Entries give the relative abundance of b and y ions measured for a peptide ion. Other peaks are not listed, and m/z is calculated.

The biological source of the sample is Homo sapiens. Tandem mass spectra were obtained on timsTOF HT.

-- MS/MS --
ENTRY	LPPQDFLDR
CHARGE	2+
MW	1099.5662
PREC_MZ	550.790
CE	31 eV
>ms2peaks
211.1441 24% (b2);
290.1459 13% (y2);
403.2299 55% (y3);
550.2984 22% (y4);
551.2824 21% (b5);
665.3253 27% (y5);
698.3508 38% (b6);
793.3839 85% (y6);
890.4366 100% (y7);
987.4894 14% (y8)

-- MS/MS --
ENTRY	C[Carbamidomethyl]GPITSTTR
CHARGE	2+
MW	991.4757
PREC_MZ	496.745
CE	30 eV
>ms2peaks
315.1122 100% (b3);
377.2143 48% (y3);
428.1962 36% (b4);
464.2463 34% (y4);
565.2940 68% (y5);
678.3781 27% (y6);
717.3236 25% (b7);
775.4308 73% (y7);
818.3713 35% (b8);
832.4523 71% (y8)

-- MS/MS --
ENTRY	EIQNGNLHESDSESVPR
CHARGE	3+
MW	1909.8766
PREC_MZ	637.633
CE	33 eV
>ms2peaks
272.1717 27% (y2);
458.2722 18% (y4);
542.2569 25% (b5);
587.3148 24% (y5);
674.3468 18% (y6);
713.8315 42% (y13++);
770.8292 35% (b14++);
770.8530 41% (y14++);
789.3737 21% (y7);
834.8823 100% (y15++);
876.4058 45% (y8);
1005.4484 16% (y9);
1142.5072 12% (y10)

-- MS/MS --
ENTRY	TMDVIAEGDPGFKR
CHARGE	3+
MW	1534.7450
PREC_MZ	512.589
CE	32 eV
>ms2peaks
302.6819 47% (y5++);
348.1224 14% (b3);
453.2274 46% (y8++);
488.7460 40% (y9++);
507.3038 100% (y4);
545.2880 32% (y10++);
604.3566 30% (y5);
719.3835 28% (y6);
776.4050 15% (y7);
905.4476 19% (y8);
976.4847 27% (y9);
1089.5687 14% (y10)

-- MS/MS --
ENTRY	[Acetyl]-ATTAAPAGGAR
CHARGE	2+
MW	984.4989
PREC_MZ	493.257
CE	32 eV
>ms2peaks
360.1990 56% (y4);
431.2361 50% (y5);
458.2245 29% (b5);
528.2889 100% (y6);
599.3260 45% (y7);
670.3631 33% (y8)

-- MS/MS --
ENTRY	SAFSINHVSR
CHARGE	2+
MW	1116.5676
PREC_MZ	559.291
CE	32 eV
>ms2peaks
361.2194 50% (y3);
393.1768 100% (b4);
498.2783 31% (y4);
612.3212 36% (y5);
725.4053 23% (y6);
812.4373 55% (y7);
959.5057 28% (y8)

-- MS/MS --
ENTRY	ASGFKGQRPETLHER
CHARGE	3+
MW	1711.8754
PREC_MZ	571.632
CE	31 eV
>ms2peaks
416.7249 35% (b8++);
519.2780 100% (y8++);
548.2827 46% (b6);
554.3045 25% (y4);
580.2964 58% (b11++);
583.3073 40% (y9++);
611.8180 73% (y10++);
675.8655 52% (y11++);
749.3997 40% (y12++);
777.9104 78% (y13++);
821.4265 35% (y14++);
881.4476 44% (y7)

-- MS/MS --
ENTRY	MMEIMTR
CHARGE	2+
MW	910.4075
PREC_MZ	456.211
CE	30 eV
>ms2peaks
263.0883 17% (b2);
276.1666 67% (y2);
392.1308 43% (b3);
407.2071 40% (y3);
505.2149 17% (b4);
520.2912 35% (y4);
649.3338 78% (y5);
780.3743 100% (y6)

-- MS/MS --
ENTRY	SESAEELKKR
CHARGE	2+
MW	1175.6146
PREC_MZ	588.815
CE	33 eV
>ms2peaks
304.1139 100% (b3);
431.3089 41% (y3);
504.1936 28% (b5);
544.3929 48% (y4);
633.2362 64% (b6);
673.4355 87% (y5);
746.3203 52% (b7);
802.4781 32% (y6);
873.5153 34% (y7);
960.5472 63% (y8)